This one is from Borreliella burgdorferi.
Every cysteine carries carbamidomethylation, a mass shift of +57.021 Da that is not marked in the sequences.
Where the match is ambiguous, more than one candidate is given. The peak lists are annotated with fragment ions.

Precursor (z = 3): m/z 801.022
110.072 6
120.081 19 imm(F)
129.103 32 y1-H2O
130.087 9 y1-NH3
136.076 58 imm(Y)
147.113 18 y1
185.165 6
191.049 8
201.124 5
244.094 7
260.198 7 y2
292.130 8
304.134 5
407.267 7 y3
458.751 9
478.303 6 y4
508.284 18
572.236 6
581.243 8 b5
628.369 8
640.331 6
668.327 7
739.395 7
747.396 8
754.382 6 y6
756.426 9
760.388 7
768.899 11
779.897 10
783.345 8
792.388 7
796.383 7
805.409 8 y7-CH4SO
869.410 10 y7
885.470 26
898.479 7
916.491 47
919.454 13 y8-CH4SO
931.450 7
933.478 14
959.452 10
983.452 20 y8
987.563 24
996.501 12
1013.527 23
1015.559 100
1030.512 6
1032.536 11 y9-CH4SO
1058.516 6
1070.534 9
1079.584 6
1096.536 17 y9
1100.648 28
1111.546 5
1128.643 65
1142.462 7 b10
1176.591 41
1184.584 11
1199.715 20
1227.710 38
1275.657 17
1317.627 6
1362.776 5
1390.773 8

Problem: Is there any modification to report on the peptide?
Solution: Yes. Reportable: oxidation on M2, oxidation on M5 and oxidation on M15.

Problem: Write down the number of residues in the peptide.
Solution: The peptide is 20 residues long.

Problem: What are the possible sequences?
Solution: KM[Oxidation]ASM[Oxidation]FNENGYLNDM[Oxidation]EAFIK
Confidence: 0.99

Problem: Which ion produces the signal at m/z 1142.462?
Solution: m/z 1142.462 = b10; the first 10 residues (KMASMFNENG), charge 1+.

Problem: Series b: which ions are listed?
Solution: b5 and b10.

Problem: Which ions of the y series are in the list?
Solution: y1, y2, y3, y4, y6, y7, y8 and y9.